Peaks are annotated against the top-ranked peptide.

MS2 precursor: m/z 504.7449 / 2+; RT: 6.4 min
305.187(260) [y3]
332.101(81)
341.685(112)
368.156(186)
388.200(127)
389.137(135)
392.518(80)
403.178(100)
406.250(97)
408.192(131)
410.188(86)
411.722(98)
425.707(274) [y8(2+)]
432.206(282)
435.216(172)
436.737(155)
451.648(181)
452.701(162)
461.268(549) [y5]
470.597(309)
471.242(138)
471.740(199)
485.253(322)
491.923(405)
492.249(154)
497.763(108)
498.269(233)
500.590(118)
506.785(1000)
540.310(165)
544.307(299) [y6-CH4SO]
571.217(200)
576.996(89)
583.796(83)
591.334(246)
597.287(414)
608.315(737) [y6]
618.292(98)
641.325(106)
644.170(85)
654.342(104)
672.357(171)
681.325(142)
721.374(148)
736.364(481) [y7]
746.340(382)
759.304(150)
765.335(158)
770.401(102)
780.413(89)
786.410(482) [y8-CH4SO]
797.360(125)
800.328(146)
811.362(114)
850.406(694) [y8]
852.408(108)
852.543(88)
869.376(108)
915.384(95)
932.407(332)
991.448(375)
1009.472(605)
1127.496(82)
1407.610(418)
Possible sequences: {"SANQM(ox)GVSAK": 0.99}
Modifications: oxidation on M5
Elemental formula: C39H69N13O16S
Calculated mass: 1007.4706 Da
Precursor error: +4.6 ppm
Intensity explained: 26%
Protein's organism: Homo sapiens

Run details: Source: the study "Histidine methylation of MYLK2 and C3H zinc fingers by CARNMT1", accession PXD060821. The study's record names Caenorhabditis elegans and Homo sapiens. Sample conditions: strain: Flp-In T-REx 293 (HEK293-derived). The proteins were cleaved with trypsin. Recorded on timsTOF Pro.